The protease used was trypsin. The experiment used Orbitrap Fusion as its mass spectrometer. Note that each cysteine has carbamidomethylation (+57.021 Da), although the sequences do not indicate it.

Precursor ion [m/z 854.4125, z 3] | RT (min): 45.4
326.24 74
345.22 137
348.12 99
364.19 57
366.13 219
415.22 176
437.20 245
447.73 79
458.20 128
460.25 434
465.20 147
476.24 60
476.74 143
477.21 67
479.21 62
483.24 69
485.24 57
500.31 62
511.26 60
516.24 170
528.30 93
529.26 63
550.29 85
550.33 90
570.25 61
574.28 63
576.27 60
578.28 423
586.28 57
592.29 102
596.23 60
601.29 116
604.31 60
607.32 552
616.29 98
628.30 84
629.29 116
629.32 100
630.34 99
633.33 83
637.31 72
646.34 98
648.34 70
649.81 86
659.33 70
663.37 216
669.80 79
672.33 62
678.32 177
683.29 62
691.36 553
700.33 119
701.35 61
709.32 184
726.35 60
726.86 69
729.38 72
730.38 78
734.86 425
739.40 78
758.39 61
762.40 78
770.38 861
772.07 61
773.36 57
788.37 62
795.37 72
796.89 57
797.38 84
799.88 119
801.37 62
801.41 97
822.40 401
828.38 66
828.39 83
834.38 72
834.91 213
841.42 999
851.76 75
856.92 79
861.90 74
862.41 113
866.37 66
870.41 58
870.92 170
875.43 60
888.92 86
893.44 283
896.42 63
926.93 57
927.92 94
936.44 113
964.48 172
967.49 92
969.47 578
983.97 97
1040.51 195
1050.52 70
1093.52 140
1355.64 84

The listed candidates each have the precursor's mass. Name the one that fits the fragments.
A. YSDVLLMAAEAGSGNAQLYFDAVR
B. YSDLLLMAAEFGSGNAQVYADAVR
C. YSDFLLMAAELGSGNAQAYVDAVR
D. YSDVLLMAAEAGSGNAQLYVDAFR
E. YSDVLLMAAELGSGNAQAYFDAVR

E, i.e. YSDVLLMAAELGSGNAQAYFDAVR. b and y ions matched to peaks: 15 for A, 5 for B, 4 for C, 13 for D and 22 for E.

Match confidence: 99%
Fragment ions: y3 345.22, y4 460.25, y5 607.32, y6 770.38, y7 841.42, y8 969.47, y8^2 485.24, y9 1040.51, y12^2 649.81, y13 1355.64, y13^2 678.32, y14^2 734.86, y16^2 834.91, y17^2 870.41, b3 366.13, b4 465.20, b5 578.28, b6 691.36, b7 822.40, b8 893.44, b9 964.48, b10 1093.52, y8-18^2 476.24, y13-17^2 669.80, y14-17^2 726.35, y17-17^2 861.90, y18-18^2 926.93, y19-17^2 983.97, b3-18 348.12, b8-18 875.43, a4 437.20, a5 550.29, a6 663.37, int VLL 326.24, int SDVL 415.22, y17-17^2+i 862.41